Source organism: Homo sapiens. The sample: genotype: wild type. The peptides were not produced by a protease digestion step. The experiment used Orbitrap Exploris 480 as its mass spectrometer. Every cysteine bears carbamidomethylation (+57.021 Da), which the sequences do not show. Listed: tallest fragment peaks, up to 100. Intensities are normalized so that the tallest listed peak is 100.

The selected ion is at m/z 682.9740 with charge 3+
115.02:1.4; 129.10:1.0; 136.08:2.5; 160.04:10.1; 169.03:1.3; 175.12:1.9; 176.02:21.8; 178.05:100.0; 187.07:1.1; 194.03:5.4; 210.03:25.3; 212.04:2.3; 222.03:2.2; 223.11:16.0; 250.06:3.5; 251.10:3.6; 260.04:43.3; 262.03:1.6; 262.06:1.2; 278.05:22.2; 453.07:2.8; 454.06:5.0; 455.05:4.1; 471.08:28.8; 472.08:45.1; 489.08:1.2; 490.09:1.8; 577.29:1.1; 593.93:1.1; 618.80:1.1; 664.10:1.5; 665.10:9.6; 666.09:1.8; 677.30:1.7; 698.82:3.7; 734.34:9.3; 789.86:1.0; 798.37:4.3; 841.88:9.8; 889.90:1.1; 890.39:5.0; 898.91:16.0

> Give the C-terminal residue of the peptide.
R (arginine).

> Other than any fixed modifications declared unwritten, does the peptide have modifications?
No, there is none to report.

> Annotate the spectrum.
imm(Y) = 136.08 | y1 = 175.12 | a2 = 223.11 | b2 = 251.10 | y5 = 577.29 | y10 2+ = 618.80 | precursor-NH3 3+ = 677.30 | y11 2+ = 698.82 | y12 2+ = 734.34 | y13-NH3 2+ = 789.86 | y13 2+ = 798.37 | y14 2+ = 841.88 | y15-H2O 2+ = 889.90 | y15-NH3 2+ = 890.39 | y15 2+ = 898.91

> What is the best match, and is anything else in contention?
SYNSQACERTCLSLSDR
Estimated confidence: secure

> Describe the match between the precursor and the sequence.
The calculated m/z is 682.9704, so the error is +5.2 ppm.

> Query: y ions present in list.
y1, y5, y10, y11, y12, y13, y14 and y15.

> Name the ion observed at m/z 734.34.
At m/z 734.34 the ion is y12 2+, which denotes the last 12 residues (ACERTCLSLSDR), charge 2+.